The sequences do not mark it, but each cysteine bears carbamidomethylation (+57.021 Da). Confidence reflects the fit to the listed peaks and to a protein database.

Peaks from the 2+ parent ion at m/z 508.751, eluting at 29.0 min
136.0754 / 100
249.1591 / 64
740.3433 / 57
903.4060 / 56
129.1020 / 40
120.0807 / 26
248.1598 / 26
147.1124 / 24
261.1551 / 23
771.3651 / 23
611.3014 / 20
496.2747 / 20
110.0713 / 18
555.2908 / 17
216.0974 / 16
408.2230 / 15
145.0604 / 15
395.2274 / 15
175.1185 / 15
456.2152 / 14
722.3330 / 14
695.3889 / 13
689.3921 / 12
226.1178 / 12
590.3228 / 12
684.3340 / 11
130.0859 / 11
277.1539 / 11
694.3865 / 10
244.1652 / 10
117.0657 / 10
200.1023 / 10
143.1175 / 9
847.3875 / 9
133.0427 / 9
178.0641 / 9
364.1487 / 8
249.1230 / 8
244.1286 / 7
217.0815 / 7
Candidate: IYEDTFTK, probability 0.99
Modifications: none
Formula: C47H69N9O16
Monoisotopic mass: 1015.4862 Da
Explained intensity: 63%
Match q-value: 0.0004
Residues whose order the peaks leave open: none
Marked peaks:
mz,ion
120.0807,Imm-F
129.1020,y1-H2O
130.0859,y1-NH3
136.0754,Imm-Y
147.1124,y1
217.0815,int. DT
248.1598,y2
249.1230,int. TF
249.1591,a2
277.1539,b2
364.1487,int. DTF
395.2274,y3
496.2747,y4
611.3014,y5
722.3330,y6-H2O
740.3433,y6
903.4060,y7
Probable co-eluting peptide: SGTSEFFNK/2 at m/z 508.74, with b2 145.0604, y2 261.1551, y3 408.2230, y4 555.2908, y5 684.3340, y6 771.3651

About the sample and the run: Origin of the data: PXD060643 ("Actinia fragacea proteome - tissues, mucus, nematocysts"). The sample analysed here came from Actinia fragacea. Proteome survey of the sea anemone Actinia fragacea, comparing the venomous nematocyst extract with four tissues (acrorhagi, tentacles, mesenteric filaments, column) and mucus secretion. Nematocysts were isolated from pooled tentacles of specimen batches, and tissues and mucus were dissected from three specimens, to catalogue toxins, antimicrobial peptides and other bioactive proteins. Conditions of this sample: material: nematocysts; extract: SDT buffer protein extract, trypsin digest. Proteolysis: trypsin. MS used: Q Exactive HF.